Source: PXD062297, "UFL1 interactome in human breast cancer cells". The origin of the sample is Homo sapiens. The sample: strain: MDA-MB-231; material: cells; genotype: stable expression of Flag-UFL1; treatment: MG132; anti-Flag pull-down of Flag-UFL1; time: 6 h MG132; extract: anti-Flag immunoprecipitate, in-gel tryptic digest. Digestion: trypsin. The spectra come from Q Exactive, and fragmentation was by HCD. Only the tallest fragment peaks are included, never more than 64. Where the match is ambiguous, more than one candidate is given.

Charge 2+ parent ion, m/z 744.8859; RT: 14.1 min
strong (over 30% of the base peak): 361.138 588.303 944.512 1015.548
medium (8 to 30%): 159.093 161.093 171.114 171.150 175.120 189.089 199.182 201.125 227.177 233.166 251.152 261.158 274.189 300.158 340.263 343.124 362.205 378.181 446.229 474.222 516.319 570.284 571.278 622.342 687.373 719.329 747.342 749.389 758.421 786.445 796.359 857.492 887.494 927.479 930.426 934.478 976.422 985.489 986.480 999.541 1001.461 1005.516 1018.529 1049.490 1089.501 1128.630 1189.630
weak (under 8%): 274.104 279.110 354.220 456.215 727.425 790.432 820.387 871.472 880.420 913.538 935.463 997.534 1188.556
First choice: STGDIAGTVVPETNK [high, 99%]
Calculated monoisotopic mass: 1487.7468 Da
Precursor mass error: +7.0 ppm
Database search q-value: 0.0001
Taxon: Homo sapiens
Neutral mass: 1487.757 Da
Peak identities:
- 161.093: a2
- 189.089: b2
- 201.125: TV internal
- 261.158: y2
- 274.104: TGD internal
- 300.158: DIA internal
- 343.124: b4-H2O
- 361.138: b4
- 362.205: y3
- 446.229: a5
- 456.215: b5-H2O
- 474.222: b5
- 570.284: y5-H2O
- 571.278: y5-NH3
- 588.303: y5
- 622.342: y12^2+
- 687.373: y6
- 786.445: y7
- 887.494: y8
- 927.479: y9-NH3
- 944.512: y9
- 997.534: y10-H2O
- 1015.548: y10
- 1128.630: y11